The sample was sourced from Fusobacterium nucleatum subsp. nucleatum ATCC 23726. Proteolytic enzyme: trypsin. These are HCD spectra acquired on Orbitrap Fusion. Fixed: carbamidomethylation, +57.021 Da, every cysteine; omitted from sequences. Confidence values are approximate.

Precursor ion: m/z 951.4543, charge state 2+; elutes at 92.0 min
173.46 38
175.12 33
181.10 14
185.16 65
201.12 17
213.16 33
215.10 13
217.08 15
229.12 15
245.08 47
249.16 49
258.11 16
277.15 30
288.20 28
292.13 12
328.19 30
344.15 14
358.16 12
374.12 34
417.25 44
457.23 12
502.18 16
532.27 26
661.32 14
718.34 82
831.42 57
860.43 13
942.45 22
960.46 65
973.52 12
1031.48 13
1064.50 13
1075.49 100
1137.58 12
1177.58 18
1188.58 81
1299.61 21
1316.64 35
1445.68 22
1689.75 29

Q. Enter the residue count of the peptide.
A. The peptide is 16 residues long.

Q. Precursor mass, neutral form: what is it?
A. Taking the proton mass 1.00728 off the m/z and then multiplying by 2 gives 1900.894 Da.

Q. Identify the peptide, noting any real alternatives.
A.
1) IVDEEQLDELGEDELR [very strong]

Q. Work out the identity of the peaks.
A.
175.12  y1
185.16  a2
201.12  int LD-CO
213.16  b2
215.10  int VD
217.08  int DE-CO
229.12  int LD
245.08  int DE
258.11  int EQ
288.20  y2
328.19  b3
344.15  int VDE
358.16  int LDE
374.12  int DEE
417.25  y3
457.23  b4
502.18  int DEEQ
532.27  y4
718.34  y6
831.42  y7
960.46  y8
1075.49  y9
1188.58  y10
1299.61  y11-NH3
1316.64  y11
1445.68  y12
1689.75  y14

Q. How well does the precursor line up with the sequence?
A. The calculated m/z comes out at 951.4524, for an error of +2.0 ppm.

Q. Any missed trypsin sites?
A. Count: 0.

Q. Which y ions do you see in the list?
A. y1, y2, y3, y4, y6, y7, y8, y9, y10, y11, y12 and y14.

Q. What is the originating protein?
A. RNA polymerase sigma factor SigA (rpoD, D5RBS4), residues 55 to 70.